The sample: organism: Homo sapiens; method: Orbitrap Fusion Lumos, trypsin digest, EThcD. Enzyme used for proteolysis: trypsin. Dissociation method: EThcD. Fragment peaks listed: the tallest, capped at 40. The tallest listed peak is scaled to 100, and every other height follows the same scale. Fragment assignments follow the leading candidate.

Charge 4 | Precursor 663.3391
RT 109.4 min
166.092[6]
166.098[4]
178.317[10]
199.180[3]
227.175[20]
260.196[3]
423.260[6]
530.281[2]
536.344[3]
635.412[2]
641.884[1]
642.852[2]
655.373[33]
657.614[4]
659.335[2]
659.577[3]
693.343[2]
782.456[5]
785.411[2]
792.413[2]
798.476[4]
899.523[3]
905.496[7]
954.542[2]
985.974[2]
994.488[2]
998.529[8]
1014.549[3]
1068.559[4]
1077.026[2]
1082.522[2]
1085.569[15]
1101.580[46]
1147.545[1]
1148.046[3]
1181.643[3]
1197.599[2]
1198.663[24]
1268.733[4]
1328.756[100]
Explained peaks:
z22++ M+1	1148.046
c9	1082.522
c6	659.335
z16++	785.411
z22++	1147.545
Peptide: AIRDGEFFENPTIC(+57.02)AAVDKAVAAGK (confidence 60%)
Neutral mass: 2649.327 Da